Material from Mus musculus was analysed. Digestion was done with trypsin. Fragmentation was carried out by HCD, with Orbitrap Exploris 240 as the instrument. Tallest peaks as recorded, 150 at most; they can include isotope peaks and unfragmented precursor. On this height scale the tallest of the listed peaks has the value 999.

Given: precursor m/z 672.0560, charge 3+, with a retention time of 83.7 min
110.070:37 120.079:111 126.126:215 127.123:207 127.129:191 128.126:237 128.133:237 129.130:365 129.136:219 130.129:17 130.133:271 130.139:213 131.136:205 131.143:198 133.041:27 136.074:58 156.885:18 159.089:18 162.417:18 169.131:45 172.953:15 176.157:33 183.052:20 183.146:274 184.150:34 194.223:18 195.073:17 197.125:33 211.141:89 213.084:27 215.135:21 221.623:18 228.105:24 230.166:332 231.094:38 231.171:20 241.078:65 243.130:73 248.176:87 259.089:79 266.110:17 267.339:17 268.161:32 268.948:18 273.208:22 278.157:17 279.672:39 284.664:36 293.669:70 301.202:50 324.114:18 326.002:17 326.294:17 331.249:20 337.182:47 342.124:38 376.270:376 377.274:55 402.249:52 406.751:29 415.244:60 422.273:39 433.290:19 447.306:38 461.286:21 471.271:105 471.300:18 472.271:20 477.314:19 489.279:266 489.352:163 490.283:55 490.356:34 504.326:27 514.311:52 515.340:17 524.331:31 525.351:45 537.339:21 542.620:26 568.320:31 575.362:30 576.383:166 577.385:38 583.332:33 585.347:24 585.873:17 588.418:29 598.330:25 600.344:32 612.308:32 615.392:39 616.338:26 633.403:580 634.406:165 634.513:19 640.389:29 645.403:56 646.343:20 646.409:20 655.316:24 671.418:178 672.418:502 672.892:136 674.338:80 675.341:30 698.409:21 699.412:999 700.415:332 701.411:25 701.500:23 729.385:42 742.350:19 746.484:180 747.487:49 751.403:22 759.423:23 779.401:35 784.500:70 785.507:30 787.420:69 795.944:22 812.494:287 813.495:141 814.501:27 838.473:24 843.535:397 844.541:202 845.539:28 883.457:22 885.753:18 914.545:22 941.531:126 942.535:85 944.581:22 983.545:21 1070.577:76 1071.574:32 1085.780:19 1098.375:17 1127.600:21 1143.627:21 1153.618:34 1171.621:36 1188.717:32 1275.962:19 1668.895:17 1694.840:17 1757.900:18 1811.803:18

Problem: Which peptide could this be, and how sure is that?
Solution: {"[+229.1629]-ATSPLIEETPIGSIK[+229.1629]": "99%"}

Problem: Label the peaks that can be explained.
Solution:
reporter 126.126
reporter 127.123
reporter 127.129
reporter 128.126
reporter 128.133
reporter 129.130
reporter 129.136
reporter 130.129
reporter 130.133
reporter 130.139
reporter 131.136
reporter 131.143
int. PL-CO 183.146
int. PL-CO 13C 184.150
int. PL 211.141
int. ET-H2O 213.084
int. IE-CO 215.135
tag ion 230.166
int. ET 231.094
tag ion 13C 231.171
int. EE-H2O 241.078
int. IE 243.130
int. EE 259.089
int. PIG 268.161
a1 273.208
b1 301.202
y1 376.270
y1 13C 377.274
b2 402.249
y6 2+ 422.273
a3 461.286
b3-H2O 471.271
b3-H2O 13C 472.271
b3 489.279
y2 489.352
b3 13C 490.283
y2 13C 490.356
b4-H2O 568.320
y3 576.383
y3 13C 577.385
y4-H2O 615.392
y4 633.403
y4 13C 634.406
a5 671.418
b5 699.412
b5 13C 700.415
b5 13C2 701.411
y5 746.484
y5 13C 747.487
a6 784.500
a6 13C 785.507
b6 812.494
b6 13C 813.495
b6 13C2 814.501
y6 843.535
y6 13C 844.541
y6 13C2 845.539
b7 941.531
b7 13C 942.535
y7 944.581
b8 1070.577
b8 13C 1071.574
a9 1143.627
b9-H2O 1153.618
b9 1171.621

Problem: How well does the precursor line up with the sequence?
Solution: With a calculated m/z of 672.0661, the error comes to -15.0 ppm.

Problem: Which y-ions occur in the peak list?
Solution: y1, y2, y3, y4, y5, y6 and y7.